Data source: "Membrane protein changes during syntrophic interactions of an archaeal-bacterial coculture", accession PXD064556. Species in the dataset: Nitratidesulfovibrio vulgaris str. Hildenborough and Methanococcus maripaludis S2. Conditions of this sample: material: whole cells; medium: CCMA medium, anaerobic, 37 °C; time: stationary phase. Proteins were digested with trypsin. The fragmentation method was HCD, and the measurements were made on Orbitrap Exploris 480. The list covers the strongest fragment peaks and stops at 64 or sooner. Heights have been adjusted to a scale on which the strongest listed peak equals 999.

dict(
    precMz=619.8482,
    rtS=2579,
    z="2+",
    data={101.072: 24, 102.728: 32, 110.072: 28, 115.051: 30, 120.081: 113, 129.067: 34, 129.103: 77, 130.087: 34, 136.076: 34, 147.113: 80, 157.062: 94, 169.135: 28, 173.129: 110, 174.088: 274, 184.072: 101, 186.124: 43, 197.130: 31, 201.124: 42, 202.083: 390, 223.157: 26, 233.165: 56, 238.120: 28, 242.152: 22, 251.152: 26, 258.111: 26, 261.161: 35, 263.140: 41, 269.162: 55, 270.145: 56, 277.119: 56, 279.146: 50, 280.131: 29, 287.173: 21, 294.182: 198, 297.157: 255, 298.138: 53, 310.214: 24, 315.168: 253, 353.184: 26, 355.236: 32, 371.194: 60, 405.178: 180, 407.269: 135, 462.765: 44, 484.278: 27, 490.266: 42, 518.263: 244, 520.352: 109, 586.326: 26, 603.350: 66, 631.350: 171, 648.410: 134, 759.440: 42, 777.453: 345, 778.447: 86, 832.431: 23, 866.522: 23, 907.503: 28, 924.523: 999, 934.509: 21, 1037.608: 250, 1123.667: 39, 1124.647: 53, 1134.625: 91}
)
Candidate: NSIFEQLIFK
Match confidence: 0.99
Formula: C59H91N13O16
Error: +9.0 ppm
Share of listed intensity explained: 80%
Cleavages seen: 9 of 9
From protein: PAS domain-containing protein (DVU_2801, Q727Q4)
Residues: 222-231
Residues the ladder does not order: none
Marked peaks: imm. Q 101.072; imm. F 120.081; y_1-H2O 129.103; y_1-NH3 130.087; y_1 147.113; SI-CO internal 173.129; a_2 174.088; b_2-H2O 184.072; SI internal 201.124; b_2 202.083; IF-CO internal 233.165; QL internal 242.152; EQ internal 258.111; IF internal 261.161; FE internal 277.119; a_3 287.173; y_2 294.182; b_3-H2O 297.157; b_3-NH3 298.138; b_3 315.168; EQL-H2O internal 353.184; QLI internal 355.236; EQL internal 371.194; FEQ internal 405.178; y_3 407.269; y_7++ 462.765; EQLI internal 484.278; IFEQ internal 518.263; y_4 520.352; y_5 648.410; y_6-H2O 759.440; y_6 777.453; b_7 832.431; y_7-NH3 907.503; y_7 924.523; y_8 1037.608; y_9 1124.647